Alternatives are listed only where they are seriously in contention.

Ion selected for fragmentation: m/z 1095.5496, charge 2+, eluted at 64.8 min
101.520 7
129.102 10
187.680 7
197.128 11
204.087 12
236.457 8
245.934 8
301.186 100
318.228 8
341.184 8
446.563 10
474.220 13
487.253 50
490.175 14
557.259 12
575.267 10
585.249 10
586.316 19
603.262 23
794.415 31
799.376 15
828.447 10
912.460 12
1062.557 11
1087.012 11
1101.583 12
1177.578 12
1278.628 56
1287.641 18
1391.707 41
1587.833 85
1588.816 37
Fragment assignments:
y3	301.186
y5	487.253
y6	586.316
y7	828.447
y9	1062.557
y10	1177.578
y11	1278.628
y12	1391.707
y14	1587.833
y14^2+	794.415
b5	474.220
b6	603.262
b8	799.376
b9	912.460
y1-H2O	129.102
b4-H2O	341.184
b6-H2O	585.249
a6	575.267
int PV	197.128
Proposed peptide: IGSTDEPVITDSFK(+114.04)VGEPGK
Probability: 0.99
Molecular formula: C95H152N24O35; Calculated monoisotopic mass: 2189.0852 Da; Mass error: -0.2 ppm; Matched intensity: 76%; Bonds covered: 10 of 19; Neutral mass: 2189.085 Da; Order taken from the database: I1-D5, P7-V8, S12-F13, G16-E17, P18-K20

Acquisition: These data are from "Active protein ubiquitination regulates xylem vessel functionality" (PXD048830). Sample: Arabidopsis thaliana. Experimental condition: material: seedling; treatment: dexamethasone (DEX); dose: 10 uM; time: 6 h; medium: Murashige and Skoog medium; extract: ubiquitin remnant (K-ε-GG) peptide immunoprecipitation. Enzymatic digestion was performed using trypsin. Recorded with HCD fragmentation (instrument: Q Exactive Plus).